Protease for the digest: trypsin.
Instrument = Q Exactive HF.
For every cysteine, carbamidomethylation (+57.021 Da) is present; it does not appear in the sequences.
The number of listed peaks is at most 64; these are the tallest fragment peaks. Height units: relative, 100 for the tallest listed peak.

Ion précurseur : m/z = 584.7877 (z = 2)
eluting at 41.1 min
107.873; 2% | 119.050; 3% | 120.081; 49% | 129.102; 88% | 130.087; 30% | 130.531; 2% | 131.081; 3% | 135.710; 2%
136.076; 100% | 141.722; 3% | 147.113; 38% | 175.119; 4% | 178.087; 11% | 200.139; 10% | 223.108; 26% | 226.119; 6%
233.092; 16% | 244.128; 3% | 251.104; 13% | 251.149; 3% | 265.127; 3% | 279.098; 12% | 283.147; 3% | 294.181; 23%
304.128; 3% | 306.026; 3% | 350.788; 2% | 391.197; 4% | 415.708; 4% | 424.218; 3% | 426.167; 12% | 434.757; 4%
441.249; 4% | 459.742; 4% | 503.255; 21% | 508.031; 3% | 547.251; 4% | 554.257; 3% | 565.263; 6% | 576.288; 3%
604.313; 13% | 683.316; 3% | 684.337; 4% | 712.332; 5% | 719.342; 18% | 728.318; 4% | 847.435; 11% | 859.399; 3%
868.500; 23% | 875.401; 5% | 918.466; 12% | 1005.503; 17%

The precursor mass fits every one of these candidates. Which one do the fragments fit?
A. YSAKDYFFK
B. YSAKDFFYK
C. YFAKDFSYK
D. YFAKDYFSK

Answer: A
Match counts for b and y ions: 15 for A, 13 for B, 4 for C and 3 for D.

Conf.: 0.99
Peak identities: [(120.081, "imm F"), (129.102, "y1-H2O"), (130.087, "y1-NH3"), (136.076, "imm Y"), (147.113, "y1"), (200.139, "int. AK"), (223.108, "a2"), (233.092, "b2-H2O"), (244.128, "int. KD"), (251.104, "b2"), (279.098, "int. DY"), (294.181, "y2"), (304.128, "b3-H2O"), (415.708, "y6-NH3^2+"), (424.218, "y6^2+"), (426.167, "int. DYF"), (441.249, "y3"), (459.742, "y7^2+"), (503.255, "y8^2+"), (547.251, "b5-H2O"), (554.257, "int. KDYF"), (565.263, "b5"), (604.313, "y4"), (719.342, "y5"), (728.318, "b6"), (847.435, "y6"), (875.401, "b7"), (918.466, "y7"), (1005.503, "y8")]